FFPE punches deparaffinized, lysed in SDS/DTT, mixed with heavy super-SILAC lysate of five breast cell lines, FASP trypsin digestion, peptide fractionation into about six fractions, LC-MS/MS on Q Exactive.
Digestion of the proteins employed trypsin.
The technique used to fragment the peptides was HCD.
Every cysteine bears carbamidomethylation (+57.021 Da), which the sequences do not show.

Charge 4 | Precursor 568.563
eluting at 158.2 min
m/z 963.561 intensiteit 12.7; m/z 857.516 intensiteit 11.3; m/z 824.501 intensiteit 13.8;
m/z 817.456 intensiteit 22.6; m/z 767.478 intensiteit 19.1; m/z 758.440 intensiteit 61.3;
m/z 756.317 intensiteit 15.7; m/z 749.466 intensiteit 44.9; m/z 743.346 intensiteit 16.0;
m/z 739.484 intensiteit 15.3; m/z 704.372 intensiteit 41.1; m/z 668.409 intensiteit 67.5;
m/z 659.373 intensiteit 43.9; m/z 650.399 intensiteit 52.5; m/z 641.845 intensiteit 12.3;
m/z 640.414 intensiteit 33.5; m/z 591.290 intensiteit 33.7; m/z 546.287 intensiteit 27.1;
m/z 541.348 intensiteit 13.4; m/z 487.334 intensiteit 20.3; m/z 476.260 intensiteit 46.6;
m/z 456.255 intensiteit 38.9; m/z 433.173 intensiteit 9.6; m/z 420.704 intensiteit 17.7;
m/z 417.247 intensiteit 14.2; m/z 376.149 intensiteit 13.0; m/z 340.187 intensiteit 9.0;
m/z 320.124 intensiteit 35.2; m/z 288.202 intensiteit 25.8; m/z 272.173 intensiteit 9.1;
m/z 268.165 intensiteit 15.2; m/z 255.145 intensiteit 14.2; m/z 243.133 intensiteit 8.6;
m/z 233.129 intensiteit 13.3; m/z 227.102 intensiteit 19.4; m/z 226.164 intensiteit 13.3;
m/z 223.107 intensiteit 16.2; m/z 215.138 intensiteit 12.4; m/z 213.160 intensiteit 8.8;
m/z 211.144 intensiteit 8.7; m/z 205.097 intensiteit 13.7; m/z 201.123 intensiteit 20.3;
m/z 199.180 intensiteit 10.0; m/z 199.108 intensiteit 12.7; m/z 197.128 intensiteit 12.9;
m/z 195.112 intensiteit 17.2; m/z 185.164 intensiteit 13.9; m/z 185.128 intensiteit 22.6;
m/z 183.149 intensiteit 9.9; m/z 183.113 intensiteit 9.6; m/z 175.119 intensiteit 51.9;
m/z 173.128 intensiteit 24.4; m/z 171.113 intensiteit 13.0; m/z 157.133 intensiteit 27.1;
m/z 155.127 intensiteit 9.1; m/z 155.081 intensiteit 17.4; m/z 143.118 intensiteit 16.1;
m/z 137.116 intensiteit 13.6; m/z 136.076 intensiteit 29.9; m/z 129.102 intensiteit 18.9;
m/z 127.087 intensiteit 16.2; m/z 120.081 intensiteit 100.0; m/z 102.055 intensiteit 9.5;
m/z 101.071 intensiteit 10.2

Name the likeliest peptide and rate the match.
1) RLGELVVGPYDNTVVLEELR 99%

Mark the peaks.
102.055 [E immonium], 127.087 [b2-NH3++], 136.076 [Y immonium], 175.119 [y1], 288.202 [y2], 376.149 [internal-PYD], 417.247 [y3], 433.173 [internal-GPYD], 456.255 [b4], 546.287 [y4], 640.414 [a6], 650.399 [b6-H2O], 659.373 [y5], 668.409 [b6], 739.484 [a7], 749.466 [b7-H2O], 758.440 [y6], 767.478 [b7], 824.501 [b8], 857.516 [y7]

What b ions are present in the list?
b4, b6, b7 and b8.

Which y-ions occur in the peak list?
y1, y2, y3, y4, y5, y6 and y7.